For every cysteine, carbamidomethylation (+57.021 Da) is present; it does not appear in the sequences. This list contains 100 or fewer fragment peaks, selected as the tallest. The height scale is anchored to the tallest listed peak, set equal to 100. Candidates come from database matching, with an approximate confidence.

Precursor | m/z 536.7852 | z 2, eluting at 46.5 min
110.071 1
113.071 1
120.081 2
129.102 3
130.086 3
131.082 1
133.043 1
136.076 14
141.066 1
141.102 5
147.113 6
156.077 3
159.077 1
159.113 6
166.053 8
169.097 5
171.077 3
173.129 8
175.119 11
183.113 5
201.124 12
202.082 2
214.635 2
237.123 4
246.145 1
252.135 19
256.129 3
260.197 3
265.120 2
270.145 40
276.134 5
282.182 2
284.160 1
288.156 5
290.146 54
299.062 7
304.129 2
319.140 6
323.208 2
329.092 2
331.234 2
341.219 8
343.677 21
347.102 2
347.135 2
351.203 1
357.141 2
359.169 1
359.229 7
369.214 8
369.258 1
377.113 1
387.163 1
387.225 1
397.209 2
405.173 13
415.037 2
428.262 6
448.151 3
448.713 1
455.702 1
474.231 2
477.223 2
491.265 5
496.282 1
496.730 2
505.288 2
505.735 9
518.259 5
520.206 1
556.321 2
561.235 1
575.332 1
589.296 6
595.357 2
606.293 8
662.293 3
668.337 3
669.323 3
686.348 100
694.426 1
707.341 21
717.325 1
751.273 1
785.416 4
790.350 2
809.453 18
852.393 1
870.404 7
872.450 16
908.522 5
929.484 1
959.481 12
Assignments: 141.102 (PA-CO internal), 169.097 (PA internal), 173.129 (a2), 175.119 (y1), 183.113 (b2-H2O), 201.124 (b2), 270.145 (b3-H2O), 282.182 (PAI internal), 284.160 (SVP internal), 288.156 (b3), 290.146 (y2), 343.677 (y6++), 359.229 (a4), 369.214 (b4-H2O), 387.163 (y3-H2O), 387.225 (b4), 397.209 (PAIN[Deamidated] internal), 405.173 (y3), 518.259 (y4), 589.296 (y5), 669.323 (y6-NH3), 686.348 (y6), 785.416 (y7), 872.450 (y8), 959.481 (y9)
Top candidate: ISSVPAIN[Deamidated]N[Deamidated]R
How sure: 99%
Chemical formula: C45H77N13O17
Calculated monoisotopic mass: 1071.5560 Da
Share of listed intensity explained: 58%
Bonds covered: 9 of 9
Protein match: Prolargin (PRELP, P51888)
Taxon: Homo sapiens
Measured neutral mass: 1071.556 Da

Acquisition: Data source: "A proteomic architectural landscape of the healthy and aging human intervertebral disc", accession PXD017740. The sample analysed here came from Homo sapiens. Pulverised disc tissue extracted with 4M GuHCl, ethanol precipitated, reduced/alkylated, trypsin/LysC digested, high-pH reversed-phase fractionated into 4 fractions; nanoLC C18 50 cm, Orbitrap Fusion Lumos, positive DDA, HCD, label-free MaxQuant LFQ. Sample details: material: intervertebral disc; extract: 4M guanidine hydrochloride extract, tryptic peptides; fraction: high pH reversed-phase fraction 2. Digested with trypsin. Spectra from Orbitrap Fusion Lumos, fragmentation method HCD.